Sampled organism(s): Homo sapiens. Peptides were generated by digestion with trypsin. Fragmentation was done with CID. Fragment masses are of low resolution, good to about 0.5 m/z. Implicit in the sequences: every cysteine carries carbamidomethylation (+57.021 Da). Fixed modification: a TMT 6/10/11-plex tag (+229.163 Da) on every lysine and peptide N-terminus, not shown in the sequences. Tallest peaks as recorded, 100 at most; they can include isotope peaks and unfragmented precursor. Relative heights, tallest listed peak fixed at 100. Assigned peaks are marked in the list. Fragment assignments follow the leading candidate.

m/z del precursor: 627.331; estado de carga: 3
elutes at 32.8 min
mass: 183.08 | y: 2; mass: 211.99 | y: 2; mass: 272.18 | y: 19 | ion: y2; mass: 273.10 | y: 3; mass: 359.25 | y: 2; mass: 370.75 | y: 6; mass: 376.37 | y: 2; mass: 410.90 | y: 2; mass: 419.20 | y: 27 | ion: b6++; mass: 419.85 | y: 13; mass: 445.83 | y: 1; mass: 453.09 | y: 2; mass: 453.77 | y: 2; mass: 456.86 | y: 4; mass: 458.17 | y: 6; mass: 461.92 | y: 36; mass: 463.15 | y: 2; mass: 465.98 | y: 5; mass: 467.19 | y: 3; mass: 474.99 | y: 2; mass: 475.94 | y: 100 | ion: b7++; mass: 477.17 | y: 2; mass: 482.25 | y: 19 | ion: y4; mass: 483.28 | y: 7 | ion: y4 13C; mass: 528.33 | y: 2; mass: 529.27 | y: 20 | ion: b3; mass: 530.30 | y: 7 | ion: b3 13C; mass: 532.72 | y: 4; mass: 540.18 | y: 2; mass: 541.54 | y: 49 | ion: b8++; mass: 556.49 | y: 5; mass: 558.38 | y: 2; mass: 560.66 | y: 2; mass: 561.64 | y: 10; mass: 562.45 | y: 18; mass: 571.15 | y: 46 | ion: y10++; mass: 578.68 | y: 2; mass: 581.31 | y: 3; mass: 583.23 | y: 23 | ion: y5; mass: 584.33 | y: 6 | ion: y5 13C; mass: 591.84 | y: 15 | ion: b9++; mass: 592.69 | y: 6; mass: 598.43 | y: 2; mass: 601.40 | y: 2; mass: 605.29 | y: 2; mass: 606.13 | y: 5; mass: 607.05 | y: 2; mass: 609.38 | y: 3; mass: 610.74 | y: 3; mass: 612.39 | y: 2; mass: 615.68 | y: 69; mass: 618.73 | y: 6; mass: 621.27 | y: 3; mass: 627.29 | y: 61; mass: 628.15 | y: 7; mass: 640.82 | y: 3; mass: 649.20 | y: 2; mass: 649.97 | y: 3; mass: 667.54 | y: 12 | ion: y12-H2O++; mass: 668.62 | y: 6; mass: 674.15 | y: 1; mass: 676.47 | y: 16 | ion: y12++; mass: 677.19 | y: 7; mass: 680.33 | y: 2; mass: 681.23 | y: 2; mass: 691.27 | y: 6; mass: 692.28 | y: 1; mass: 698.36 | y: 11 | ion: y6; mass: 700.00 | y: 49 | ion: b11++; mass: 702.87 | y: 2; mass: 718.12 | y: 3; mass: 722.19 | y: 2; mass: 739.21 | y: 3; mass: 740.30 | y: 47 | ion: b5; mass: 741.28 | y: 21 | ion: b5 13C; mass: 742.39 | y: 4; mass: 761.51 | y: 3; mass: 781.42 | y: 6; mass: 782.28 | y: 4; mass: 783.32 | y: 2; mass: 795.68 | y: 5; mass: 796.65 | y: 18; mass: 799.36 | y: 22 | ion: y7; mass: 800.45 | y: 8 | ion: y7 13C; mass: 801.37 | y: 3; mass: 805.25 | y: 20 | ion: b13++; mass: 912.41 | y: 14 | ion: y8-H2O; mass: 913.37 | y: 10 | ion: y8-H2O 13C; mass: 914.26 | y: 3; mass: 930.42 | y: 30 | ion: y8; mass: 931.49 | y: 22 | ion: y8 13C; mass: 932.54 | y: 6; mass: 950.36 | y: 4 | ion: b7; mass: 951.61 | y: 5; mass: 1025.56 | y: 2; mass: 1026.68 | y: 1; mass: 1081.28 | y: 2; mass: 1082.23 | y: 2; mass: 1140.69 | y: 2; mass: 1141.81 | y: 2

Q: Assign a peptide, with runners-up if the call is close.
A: SPDPNPIMTDTPIPR
Posterior probability: 99%
Competing matches: none